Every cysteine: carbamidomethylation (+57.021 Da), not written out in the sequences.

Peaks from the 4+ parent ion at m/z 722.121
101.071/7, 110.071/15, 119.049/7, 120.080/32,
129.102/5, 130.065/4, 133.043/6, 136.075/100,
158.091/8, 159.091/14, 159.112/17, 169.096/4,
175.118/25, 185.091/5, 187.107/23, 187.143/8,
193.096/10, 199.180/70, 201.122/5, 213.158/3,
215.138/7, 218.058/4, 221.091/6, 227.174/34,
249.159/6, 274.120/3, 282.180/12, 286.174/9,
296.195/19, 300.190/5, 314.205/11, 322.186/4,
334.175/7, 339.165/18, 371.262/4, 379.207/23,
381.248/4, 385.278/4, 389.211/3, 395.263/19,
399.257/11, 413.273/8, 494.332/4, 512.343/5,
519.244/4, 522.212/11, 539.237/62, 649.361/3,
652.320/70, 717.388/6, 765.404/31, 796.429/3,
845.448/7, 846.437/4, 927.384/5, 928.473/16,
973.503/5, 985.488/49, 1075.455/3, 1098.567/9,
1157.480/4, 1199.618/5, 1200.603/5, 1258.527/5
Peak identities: 175.12: y1+ | 322.19: y2+ | 379.21: y3+ | 539.24: y4+ | 652.32: y5+ | 765.40: y6+ | 928.47: y7+ | 985.49: y8+ | 1098.57: y9+ | 1199.62: y10+ | 227.17: b2+ | 314.21: b3+ | 413.27: b4+ | 512.34: b5+ | 158.09: y1-NH3+ | 522.21: y4-NH3+ | 296.20: b3-H2O+ | 395.26: b4-H2O+ | 494.33: b5-H2O+ | 199.18: a2+ | 385.28: a4+ | 159.11: SV-CO internal | 169.10: SV-H2O internal | 187.11: SV internal | 187.14: TL-CO internal | 193.10: GY-CO internal | 201.12: LS internal | 215.14: TL internal | 218.06: CG internal | 221.09: GY internal | 274.12: IC internal | 282.18: LSV-H2O internal | 286.17: SVV internal | 300.19: LSV internal | 334.18: LGY internal | 399.26: LSVV internal | 519.24: PFHH internal | 110.07: Imm-H | 120.08: Imm-F | 133.04: Imm-C(cam) | 136.08: Imm-Y
What it could be:
1. ILSVVPFHHGFGM[Oxidation]FTTLGYLICGFR [75%]
2. ILSVVPFHH[Oxidation]GFGMFTTLGYLICGFR [10%]
3. ILSVVPFH[Oxidation]HGFGMFTTLGYLICGFR [10%]

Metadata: The proteins were cleaved with trypsin. Instrument and fragmentation method: Q Exactive, HCD.